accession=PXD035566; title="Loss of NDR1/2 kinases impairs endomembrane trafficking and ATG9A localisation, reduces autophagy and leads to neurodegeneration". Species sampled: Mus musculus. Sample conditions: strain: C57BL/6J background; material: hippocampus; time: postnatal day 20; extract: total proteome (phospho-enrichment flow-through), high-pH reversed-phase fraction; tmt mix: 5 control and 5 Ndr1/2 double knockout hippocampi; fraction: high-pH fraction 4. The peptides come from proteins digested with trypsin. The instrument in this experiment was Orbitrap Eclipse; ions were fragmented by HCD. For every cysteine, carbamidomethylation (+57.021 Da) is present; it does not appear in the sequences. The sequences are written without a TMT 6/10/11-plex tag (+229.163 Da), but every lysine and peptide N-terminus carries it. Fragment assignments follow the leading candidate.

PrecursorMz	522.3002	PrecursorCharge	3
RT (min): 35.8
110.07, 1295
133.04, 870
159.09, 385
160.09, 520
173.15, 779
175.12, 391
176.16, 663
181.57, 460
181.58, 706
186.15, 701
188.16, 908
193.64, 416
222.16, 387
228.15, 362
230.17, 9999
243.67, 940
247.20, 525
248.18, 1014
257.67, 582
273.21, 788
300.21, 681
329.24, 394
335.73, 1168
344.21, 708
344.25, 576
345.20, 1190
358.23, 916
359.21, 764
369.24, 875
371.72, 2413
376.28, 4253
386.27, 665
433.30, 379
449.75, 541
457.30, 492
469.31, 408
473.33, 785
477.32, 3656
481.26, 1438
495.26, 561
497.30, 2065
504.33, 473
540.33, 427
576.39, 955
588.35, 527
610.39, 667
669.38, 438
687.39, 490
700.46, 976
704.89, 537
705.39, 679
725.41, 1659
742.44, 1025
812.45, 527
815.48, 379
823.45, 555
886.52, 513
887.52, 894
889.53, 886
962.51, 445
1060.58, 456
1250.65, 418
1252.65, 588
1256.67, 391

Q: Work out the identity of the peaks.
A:
ion	m/z
y1	376.28
y2	477.32
y3	576.39
y5	823.45
b1	386.27
b1^2	193.64
b2^2	257.67
b4	742.44
b4^2	371.72
b6^2	495.26
b2-NH3	497.30
b3-NH3	610.39
b4-NH3	725.41
b5-NH3	812.45
Imm-C(cam)	133.04
intact tag	230.17

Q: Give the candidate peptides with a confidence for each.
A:
  RQLDSCVTK [99%]

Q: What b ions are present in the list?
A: b1, b2, b4 and b6.

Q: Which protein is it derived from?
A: Protein FAM136A (Fam136a, Q9CR98), residues 105 to 113.